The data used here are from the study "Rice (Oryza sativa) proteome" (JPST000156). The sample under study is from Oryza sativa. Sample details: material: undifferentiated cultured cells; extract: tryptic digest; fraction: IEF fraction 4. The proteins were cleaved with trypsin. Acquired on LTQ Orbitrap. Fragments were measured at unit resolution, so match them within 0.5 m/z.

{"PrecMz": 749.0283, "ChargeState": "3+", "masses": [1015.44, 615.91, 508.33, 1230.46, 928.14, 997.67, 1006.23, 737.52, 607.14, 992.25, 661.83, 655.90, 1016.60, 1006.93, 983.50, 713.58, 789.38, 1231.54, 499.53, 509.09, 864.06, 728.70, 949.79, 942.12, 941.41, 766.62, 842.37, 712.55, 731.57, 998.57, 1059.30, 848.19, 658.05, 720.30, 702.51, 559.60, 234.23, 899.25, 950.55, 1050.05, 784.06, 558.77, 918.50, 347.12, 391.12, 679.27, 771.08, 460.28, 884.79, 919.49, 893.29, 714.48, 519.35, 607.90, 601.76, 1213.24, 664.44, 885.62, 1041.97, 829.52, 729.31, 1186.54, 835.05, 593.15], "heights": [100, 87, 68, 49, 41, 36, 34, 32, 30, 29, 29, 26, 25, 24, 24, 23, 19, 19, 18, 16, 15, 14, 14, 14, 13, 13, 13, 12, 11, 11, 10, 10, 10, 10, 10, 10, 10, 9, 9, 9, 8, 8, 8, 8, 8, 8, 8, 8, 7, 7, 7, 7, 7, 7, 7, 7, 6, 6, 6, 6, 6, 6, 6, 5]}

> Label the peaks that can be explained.
- y2 +SK, 234.23
- y3 +I, 347.12
- y4 +L, 460.28
- y7 +TEV, 789.38
- y8 +E, 918.50
- y9 +P, 1015.44
- y9(2+), 508.33
- y11 +GN, 1186.54
- y13(2+) +GC[+57.0215], 702.51
- y14(2+) +Y, 784.06
- y15(2+) +C[+57.0215], 864.06
- y16(2+) +Q, 928.14
- b3 +KYV, 391.12
- b4 +Q, 519.35
- b5 +C[+57.0215], 679.27
- b6 +Y, 842.37
- b7 +G, 899.25
- b9(2+) +C[+57.0215]G, 558.77
- b10 +N, 1230.46
- b10(2+), 615.91
- b11(2+) +P, 664.44
- b12(2+) +E, 728.70
- b15(2+) +TEV, 893.29
- b16(2+) +L, 949.79
- b17(2+) +I, 1006.23
- b17-H2O(2+), 997.67
- b18(2+) or y18-H2O(2+), 1050.05
- b8 or y18(2+), 1059.30
- y9+i, 1016.60
- b10+i, 1231.54

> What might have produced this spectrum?
KYVQC[+57.0215]YGC[+57.0215]GNPETEVLISK (confidence 0.99)

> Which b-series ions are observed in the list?
b3, b4, b5, b6, b7, b9, b10, b11, b12, b15, b16 and b17.

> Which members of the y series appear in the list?
y2, y3, y4, y7, y8, y9, y11, y13, y14, y15 and y16.